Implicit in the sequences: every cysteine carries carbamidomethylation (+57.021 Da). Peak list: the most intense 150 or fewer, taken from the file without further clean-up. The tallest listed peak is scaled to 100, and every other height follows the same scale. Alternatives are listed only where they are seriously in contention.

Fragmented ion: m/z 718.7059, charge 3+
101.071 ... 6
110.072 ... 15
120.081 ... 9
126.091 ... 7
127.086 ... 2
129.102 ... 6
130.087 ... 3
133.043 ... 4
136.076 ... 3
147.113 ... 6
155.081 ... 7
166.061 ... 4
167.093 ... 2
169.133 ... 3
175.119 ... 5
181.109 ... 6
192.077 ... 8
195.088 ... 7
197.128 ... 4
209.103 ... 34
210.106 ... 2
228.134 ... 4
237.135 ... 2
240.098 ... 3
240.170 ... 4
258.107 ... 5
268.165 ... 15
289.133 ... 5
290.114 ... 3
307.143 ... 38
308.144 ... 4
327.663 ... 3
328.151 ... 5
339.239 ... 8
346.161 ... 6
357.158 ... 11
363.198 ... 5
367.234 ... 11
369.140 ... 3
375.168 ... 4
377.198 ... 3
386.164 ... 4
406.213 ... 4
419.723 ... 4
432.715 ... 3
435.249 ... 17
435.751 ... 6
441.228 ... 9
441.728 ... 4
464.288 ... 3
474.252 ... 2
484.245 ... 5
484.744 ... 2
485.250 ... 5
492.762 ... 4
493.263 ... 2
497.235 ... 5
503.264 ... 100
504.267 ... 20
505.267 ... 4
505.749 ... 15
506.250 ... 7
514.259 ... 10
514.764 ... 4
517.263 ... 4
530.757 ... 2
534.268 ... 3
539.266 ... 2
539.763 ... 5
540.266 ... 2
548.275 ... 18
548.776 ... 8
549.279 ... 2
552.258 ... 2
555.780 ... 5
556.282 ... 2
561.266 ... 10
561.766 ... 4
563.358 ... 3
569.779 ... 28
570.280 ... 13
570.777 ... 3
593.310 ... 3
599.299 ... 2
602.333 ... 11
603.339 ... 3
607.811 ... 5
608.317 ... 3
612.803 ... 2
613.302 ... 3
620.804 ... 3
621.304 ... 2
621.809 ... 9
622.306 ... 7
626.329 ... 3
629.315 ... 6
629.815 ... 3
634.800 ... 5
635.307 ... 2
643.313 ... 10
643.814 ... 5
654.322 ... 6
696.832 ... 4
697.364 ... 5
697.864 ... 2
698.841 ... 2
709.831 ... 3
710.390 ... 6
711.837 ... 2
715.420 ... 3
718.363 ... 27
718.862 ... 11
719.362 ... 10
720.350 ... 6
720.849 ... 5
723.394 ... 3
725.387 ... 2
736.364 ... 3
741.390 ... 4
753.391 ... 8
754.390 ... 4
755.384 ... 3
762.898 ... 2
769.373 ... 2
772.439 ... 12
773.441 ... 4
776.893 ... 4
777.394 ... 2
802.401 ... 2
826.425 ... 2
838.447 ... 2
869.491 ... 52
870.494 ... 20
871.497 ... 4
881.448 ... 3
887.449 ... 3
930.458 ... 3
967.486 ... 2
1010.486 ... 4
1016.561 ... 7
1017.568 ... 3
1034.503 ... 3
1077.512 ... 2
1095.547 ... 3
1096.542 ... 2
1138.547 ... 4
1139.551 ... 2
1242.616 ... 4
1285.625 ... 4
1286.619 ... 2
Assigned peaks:
  147.113 y1
  307.143 y2
  406.213 y3
  503.264 y4
  602.333 y5
  715.420 y6
  772.439 y7
  869.491 y8
  435.249 y8^2
  1016.561 y9
  209.103 b2
  346.161 b3
  517.263 b4
  654.322 b5
  327.663 b5^2
  753.391 b6
  377.198 b6^2
  881.448 b7
  441.228 b7^2
  1010.486 b8
  505.749 b8^2
  1138.547 b9
  569.779 b9^2
  1285.625 b10
  643.313 b10^2
  720.350 b12^2
  776.893 b13^2
  826.425 b14^2
  129.102 y1-H2O
  130.087 y1-NH3
  289.133 y2-H2O
  290.114 y2-NH3
  328.151 b3-H2O
  736.364 b6-NH3
  432.715 b7-NH3^2
  497.235 b8-NH3^2
  561.266 b9-NH3^2
  634.800 b10-NH3^2
  711.837 b12-NH3^2
  181.109 a2
  626.329 a5
  127.086 int(PG-CO)
  155.081 int(PG)
  169.133 int(VP-CO)
  197.128 int(VP)
  228.134 int(VQ)
  237.135 int(HV)
  240.098 int(QE-H2O)
  258.107 int(QE)
  268.165 int(PGL)
  357.158 int(PVC)
  367.234 int(PGLV)
  386.164 int(QEQ)
  464.288 int(PGLVP)
  563.358 int(PGLVPV)
  101.071 immonium Q
  110.072 immonium H
  120.081 immonium F
  133.043 immonium C(cam)
  210.106 b2 M+1
  308.144 y2 M+1
  435.751 y8^2 M+1
  441.728 b7^2 M+1
  504.267 y4 M+1
  505.267 y4 M+2
  506.250 b8^2 M+1
  561.766 b9-NH3^2 M+1
  570.280 b9^2 M+1
  570.777 b9^2 M+2
  603.339 y5 M+1
  635.307 b10-NH3^2 M+1
  643.814 b10^2 M+1
  720.849 b12^2 M+1
  754.390 b6 M+1
  773.441 y7 M+1
  777.394 b13^2 M+1
  870.494 y8 M+1
  871.497 y8 M+2
  1017.568 y9 M+1
  1139.551 b9 M+1
  1286.619 b10 M+1
Peptide call: AHHK[Carbamyl]HVQEQFPGLVPVCK, 90%
Modifications: carbamylation on K4 | Elemental formula: C96H148N30O25S | Calculated mass: 2153.0953 Da | Share of listed intensity explained: 69% | Bonds covered: 16 of 17 | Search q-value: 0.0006 | Source protein: Alanine racemase N-terminal domain-containing protein (SCO3903, Q9X8T9) | Position in protein: 14-31 | Protein's organism: Streptomyces coelicolor | Measured neutral mass: 2153.096 Da

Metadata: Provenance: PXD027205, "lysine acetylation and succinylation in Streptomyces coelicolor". Organism of origin: Streptomyces coelicolor. Sample details: strain: M145; material: mycelium cells; medium: TSB with 50 mM glucose; time: log phase, 2 days. The proteins had been digested by trypsin. How were the spectra acquired? On Q Exactive HF-X, using HCD.